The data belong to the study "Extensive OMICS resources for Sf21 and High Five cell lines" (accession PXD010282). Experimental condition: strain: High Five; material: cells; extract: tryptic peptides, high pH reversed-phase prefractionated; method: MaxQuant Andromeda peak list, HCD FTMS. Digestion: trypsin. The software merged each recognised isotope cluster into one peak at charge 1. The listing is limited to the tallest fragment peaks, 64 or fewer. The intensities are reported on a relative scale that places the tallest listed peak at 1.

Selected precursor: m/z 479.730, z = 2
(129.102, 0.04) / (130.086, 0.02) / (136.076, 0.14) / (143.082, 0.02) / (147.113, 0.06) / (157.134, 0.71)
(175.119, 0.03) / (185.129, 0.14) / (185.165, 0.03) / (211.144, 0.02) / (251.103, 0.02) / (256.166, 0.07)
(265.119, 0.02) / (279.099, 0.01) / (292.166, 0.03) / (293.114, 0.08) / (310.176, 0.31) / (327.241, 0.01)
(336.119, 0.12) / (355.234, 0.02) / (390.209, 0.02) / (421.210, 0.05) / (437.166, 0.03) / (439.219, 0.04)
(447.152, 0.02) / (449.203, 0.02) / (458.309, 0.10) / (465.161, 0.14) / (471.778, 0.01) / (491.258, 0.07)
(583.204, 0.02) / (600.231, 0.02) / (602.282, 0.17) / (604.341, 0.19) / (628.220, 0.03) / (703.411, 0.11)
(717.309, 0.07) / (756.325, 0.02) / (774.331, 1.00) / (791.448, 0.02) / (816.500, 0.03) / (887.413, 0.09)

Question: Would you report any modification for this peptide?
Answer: None to report.

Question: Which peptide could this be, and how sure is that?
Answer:
1. ALGDYEYK (confidence 99%)

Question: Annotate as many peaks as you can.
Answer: [(129.102, "y1-H2O"), (130.086, "y1-NH3"), (136.076, "Y immonium"), (147.113, "y1"), (157.134, "a2"), (185.129, "b2"), (251.103, "internal-DY-CO"), (265.119, "internal-YE-CO"), (279.099, "internal-DY"), (292.166, "y2-H2O"), (293.114, "internal-YE"), (310.176, "y2"), (336.119, "internal-GDY"), (421.210, "y3-H2O"), (439.219, "y3"), (449.203, "internal-LGDY"), (465.161, "internal-GDYE"), (602.282, "y4"), (717.309, "y5"), (756.325, "y6-H2O"), (774.331, "y6"), (887.413, "y7")]